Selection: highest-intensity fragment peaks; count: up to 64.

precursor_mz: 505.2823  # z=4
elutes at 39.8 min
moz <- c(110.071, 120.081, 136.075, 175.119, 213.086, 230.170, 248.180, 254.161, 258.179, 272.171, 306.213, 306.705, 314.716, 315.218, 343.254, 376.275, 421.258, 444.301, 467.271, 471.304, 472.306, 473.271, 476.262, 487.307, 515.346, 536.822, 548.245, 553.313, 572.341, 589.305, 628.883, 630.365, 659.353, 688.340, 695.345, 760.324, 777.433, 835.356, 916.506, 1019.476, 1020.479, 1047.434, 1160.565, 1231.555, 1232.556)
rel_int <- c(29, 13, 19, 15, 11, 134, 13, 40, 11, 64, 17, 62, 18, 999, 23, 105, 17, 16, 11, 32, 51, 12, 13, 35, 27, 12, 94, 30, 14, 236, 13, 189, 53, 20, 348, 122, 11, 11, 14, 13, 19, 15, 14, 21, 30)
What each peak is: 120.081 [imm(F)] | 213.086 [internal-DP] | 230.170 [whole tag] | 254.161 [internal-PR] | 258.179 [y2-NH3(2+)] | 306.705 [y3-NH3(2+)] | 315.218 [y3(2+)] | 343.254 [b1] | 376.275 [y1] | 421.258 [y5(2+)] | 444.301 [b2] | 467.271 [b6(2+)] | 548.245 [internal-DFRE] | 589.305 [b8(2+)] | 630.365 [b4] | 695.345 [b10(2+)] | 777.433 [b5] | 916.506 [b6-NH3]
Rank 1: (tmt)-LTADFREDPDPRK(tmt) (confidence 0.99)
Theoretical neutral mass: 2017.0998 Da
Error: +0.1 ppm
Intensity explained: 76%
Backbone bonds with an ion: 8 of 12
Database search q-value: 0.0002
Protein match: Aspartate aminotransferase (GOT1, A0ABI7YEG4)
Location: 21-33
Neutral mass: 2017.100 Da

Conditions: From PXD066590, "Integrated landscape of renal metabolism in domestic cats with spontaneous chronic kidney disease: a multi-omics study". Sample: Felis catus. Proteolytic enzyme: trypsin. Spectra were acquired on Orbitrap Fusion Lumos.